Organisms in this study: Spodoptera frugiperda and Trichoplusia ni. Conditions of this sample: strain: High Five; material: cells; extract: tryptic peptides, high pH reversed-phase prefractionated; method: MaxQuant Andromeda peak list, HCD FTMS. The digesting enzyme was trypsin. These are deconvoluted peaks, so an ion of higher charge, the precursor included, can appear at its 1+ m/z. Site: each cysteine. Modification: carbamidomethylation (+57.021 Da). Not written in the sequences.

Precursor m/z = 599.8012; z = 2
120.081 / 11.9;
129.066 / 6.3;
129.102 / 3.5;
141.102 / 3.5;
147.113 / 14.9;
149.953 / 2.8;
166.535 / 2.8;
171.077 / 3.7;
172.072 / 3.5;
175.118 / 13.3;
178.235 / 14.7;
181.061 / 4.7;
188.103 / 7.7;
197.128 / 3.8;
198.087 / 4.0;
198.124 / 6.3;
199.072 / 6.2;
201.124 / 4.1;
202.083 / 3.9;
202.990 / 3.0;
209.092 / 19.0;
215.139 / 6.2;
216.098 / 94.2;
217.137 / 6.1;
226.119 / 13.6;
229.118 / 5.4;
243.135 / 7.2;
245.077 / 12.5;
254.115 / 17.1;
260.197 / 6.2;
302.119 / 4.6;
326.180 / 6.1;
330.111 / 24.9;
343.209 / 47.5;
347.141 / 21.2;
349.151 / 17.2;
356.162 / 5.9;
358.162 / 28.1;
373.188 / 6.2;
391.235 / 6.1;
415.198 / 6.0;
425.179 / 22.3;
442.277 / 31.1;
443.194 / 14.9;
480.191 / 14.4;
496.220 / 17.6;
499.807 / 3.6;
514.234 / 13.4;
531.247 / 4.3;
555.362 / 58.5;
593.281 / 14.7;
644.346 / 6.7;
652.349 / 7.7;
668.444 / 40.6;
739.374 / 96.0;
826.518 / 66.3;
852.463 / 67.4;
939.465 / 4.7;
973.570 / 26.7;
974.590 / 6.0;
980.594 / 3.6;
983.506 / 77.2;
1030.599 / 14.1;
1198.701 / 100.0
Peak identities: y1 +K 147.113; y2 +I 260.197; y3 +M 391.235; y5 +NF 652.349; y6 +S 739.374; y7 +L 852.463; y8 +M 983.506; b2 +TN 216.098; b3 +M 347.141; y1-H2O 129.102; b2-H2O 198.087; b2-NH3 199.072; b3-NH3 330.111; b4-NH3 443.194; a2 188.103; internal-SNF 349.151; internal-SNFM 480.191; imm F 120.081
Top candidate: TNMLSNFMIK, 0.99
Modifications: none; Calculated monoisotopic mass: 1197.5886 Da; Precursor mass error: -0.6 ppm; Explained intensity: 41%; Backbone bonds with an ion: 7 of 9; Protein's organism: Trichoplusia ni; Measured neutral mass: 1197.588 Da; Order not shown by the fragments: T1-N2, N6-F7